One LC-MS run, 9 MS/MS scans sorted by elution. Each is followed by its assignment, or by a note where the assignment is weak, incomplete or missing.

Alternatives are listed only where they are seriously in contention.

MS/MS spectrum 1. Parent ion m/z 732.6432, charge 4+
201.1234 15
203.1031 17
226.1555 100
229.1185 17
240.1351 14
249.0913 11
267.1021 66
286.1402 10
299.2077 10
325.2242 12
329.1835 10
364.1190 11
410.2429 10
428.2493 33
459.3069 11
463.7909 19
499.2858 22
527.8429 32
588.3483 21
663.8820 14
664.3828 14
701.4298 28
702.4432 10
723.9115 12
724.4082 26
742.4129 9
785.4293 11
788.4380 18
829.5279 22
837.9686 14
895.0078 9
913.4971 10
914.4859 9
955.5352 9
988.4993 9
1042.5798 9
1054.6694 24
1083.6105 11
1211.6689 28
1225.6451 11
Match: GLKEAKDLVEGAPKPVKTGVAKEEADTM(ox)
ID confidence: highly likely, 90%
Interpreted peaks: 267.1021 y2; 428.2493 b4; 1211.6689 b12; 724.4082 b7-H2O; 499.2858 b5; 203.1031 y2-CH4SO; 325.2242 internal KPV; 249.0913 y2-H2O; 1083.6105 b10; 364.1190 y3-H2O; 329.1835 internal KEA; 299.2077 b3; 286.1402 internal VEG; 410.2429 b4-H2O; 742.4129 b7

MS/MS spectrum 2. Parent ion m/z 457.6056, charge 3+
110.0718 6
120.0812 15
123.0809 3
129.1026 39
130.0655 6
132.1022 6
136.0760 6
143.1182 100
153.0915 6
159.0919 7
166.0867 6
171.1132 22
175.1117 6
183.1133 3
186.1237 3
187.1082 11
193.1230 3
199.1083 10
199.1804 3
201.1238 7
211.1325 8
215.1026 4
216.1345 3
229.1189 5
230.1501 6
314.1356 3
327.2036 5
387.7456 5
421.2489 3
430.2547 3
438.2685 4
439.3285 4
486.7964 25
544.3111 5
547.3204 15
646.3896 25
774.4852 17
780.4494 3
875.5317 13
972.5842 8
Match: GIIDPTKVSRTAL
ID confidence: almost certain, 99%
Interpreted peaks: 143.1182 a2; 646.3896 y6; 486.7964 y9^2; 171.1132 b2; 774.4852 y7; 547.3204 y5; 875.5317 y8; 187.1082 internal VS; 199.1083 internal PT; 972.5842 y9; 201.1238 internal ID-CO; 230.1501 internal TK; 132.1022 y1; 387.7456 y7^2; 229.1189 internal ID; 544.3111 y10^2; 327.2036 internal PTK; 438.2685 y8^2; 314.1356 internal DPT

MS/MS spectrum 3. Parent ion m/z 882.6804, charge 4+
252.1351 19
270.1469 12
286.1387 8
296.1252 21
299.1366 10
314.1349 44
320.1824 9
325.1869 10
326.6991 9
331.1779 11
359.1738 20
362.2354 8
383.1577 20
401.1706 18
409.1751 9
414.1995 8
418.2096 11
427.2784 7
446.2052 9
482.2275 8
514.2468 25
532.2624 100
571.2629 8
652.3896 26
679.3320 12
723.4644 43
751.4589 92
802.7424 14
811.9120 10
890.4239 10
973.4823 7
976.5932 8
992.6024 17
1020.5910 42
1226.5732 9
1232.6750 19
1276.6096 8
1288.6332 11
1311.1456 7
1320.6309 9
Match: KRAAPGAVPTAPDGM(ox)NASGSEGREAGVSPNFPDTSL
ID confidence: highly likely, 90%
Interpreted peaks: 532.2624 y5; 751.4589 b8; 314.1349 internal PDT; 723.4644 a8; 1020.5910 b11; 652.3896 b7; 514.2468 y5-H2O; 296.1252 internal PDT-H2O; 359.1738 internal PNF; 252.1351 internal PTA-H2O; 1232.6750 b13; 401.1706 internal PDTS; 992.6024 a11; 270.1469 internal PTA; 679.3320 y6; 299.1366 internal SPN; 890.4239 y8; 325.1869 internal PGAV; 320.1824 y3; 326.6991 b7^2; 446.2052 internal SPNF; 482.2275 internal PTAPD; 427.2784 b4

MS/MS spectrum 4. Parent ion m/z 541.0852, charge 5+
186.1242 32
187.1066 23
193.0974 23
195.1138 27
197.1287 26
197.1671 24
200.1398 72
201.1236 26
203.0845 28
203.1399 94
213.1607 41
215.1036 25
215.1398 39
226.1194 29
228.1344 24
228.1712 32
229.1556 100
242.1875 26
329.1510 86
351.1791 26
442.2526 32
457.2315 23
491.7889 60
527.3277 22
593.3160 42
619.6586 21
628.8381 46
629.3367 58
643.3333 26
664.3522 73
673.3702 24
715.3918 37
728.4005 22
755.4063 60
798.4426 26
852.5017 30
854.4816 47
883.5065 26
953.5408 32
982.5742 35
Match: KLETARQESAAAAKAVDDANKQMAAL
ID confidence: about even, 60%
Interpreted peaks: 203.1399 y2; 664.3522 b13^2; 755.4063 b15-NH3^2; 629.3367 b12^2 13C; 628.8381 b12^2; 593.3160 b11^2; 242.1875 b2; 728.4005 b14^2

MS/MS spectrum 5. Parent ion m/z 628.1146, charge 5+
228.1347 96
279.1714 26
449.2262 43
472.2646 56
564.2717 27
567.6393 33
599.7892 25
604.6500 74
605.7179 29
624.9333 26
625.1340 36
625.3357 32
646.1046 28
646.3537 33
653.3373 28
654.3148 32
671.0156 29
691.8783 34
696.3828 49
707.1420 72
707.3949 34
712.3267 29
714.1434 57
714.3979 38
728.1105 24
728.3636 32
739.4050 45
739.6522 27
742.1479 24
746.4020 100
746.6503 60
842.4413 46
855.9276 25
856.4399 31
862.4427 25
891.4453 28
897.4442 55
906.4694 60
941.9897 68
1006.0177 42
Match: INPEERAEGKTEAGFEESQREINKNLF as its M+1 isotope
ID confidence: about even, 60%
Interpreted peaks: 228.1347 b2; 891.4453 y15^2; 279.1714 y2; 855.9276 y14^2

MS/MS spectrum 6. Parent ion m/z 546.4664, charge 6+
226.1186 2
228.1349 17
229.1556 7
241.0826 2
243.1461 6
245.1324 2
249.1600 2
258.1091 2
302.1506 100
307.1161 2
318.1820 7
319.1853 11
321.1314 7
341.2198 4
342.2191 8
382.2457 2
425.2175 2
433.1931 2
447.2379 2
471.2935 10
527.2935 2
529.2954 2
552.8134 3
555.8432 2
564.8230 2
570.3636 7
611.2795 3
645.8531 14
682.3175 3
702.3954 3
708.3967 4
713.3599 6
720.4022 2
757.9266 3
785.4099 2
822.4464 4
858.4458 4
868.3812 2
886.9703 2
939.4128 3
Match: GFNKSGKEVARIQVEEPIYIRPAERVTW as its M+1 isotope
ID confidence: highly likely, 90%
Interpreted peaks: 645.8531 y10^2; 708.3967 b13^2; 858.4458 y7; 822.4464 b15^2; 757.9266 b14^2; 702.3954 y11^2; 447.2379 b4; 886.9703 b16^2

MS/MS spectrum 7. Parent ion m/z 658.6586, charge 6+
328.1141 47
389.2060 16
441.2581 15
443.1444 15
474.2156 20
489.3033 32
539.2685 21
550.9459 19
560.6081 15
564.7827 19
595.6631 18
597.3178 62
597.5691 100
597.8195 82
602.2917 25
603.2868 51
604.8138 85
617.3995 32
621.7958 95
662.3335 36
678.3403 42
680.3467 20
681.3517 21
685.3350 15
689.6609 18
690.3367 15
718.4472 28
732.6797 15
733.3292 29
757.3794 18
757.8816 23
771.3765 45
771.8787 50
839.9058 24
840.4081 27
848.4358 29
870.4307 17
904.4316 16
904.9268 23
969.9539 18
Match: AGVGERTREGNDLWHEMQESKVIDPDDYTKSKAAL as its M+1 isotope
ID confidence: highly likely, 90%
Interpreted peaks: 621.7958 b12^2; 604.8138 y11^2; 603.2868 b16^3; 771.8787 b14^2 13C; 328.1141 internal DPD; 771.3765 b14^2; 678.3403 b13^2; 662.3335 y12^2; 617.3995 y6; 489.3033 y5; 718.4472 y7; 840.4081 b15^2 13C; 839.9058 b15^2; 904.9268 b16^2 13C; 689.6609 b18^3; 969.9539 b17^2; 904.4316 b16^2; 732.6797 b19^3; 443.1444 internal DPDD; 441.2581 y8^2

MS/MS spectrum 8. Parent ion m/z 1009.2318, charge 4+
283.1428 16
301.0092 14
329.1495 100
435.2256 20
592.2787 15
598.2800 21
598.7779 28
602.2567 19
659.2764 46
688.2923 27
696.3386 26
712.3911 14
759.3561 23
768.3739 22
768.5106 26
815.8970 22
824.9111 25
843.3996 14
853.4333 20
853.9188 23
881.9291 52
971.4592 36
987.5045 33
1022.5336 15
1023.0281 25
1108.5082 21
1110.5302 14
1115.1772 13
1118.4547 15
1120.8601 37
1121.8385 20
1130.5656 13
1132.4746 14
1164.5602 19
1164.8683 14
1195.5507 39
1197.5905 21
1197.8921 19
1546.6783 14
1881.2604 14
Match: RNSEGDLAQHSPVGSLGGPIAGAATN(deam)GQDGSRDADMVIFY as its M+2 isotope
ID confidence: more likely than not, 65%
Could also be: RNSEGDLAQHSPVGSLGGPIAGAATNGQDGSRDADMVIFY as its M+3 isotope [less likely, 20%]
Deamidation and a 13C precursor both add about 1 Da.
Interpreted peaks under the best match: 329.1495 y2; 881.9291 b18^2; 659.2764 b6; 1195.5507 b11; 1120.8601 b35^3; 971.4592 b9; 598.7779 b11^2 13C; 696.3386 b13^2; 824.9111 b16^2; 759.3561 b15-H2O^2; 768.3739 b15^2; 815.8970 b16-H2O^2; 598.2800 b11^2; 1108.5082 b10; 843.3996 b8

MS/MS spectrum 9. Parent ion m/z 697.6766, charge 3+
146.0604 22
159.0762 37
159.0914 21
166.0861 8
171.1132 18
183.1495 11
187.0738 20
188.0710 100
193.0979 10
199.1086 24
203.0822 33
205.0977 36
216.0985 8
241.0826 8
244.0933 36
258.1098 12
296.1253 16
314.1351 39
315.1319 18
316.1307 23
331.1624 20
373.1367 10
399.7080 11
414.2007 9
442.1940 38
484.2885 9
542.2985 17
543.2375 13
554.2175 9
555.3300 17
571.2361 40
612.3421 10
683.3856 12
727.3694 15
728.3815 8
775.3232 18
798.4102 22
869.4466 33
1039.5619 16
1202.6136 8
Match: DAGAKVGQAAIGYIPTDQEW as its M+1 isotope
ID confidence: highly likely, 85%
Interpreted peaks: 571.2361 internal PTDQE; 314.1351 internal PTD; 442.1940 internal PTDQ; 159.0762 a2; 244.0933 b3; 205.0977 y1; 869.4466 b10; 199.1086 internal PT; 316.1307 y2-H2O; 798.4102 b9; 159.0914 imm. W; 187.0738 b2; 315.1319 b4; 775.3232 y6; 171.1132 internal IG; 542.2985 b6; 296.1253 internal PTD-H2O; 1039.5619 b12; 727.3694 b8; 258.1098 internal QE; 399.7080 b9^2; 373.1367 internal DQE; 216.0985 a3; 1202.6136 b13

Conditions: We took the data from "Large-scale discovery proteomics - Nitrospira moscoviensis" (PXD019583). The sample material stems from Nitrospira moscoviensis. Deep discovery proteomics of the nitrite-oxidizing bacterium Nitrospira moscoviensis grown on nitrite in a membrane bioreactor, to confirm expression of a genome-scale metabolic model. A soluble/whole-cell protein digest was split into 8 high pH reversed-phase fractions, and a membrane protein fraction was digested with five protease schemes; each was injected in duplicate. The sample: strain: M-1; genome: NZ_CP011801.1; material: cells; medium: NOB mineral salts medium with nitrite; setting: membrane bioreactor, steady state; extract: membrane protein fraction (DDM solubilised). Protease: chymotrypsin. Instrument | Q Exactive.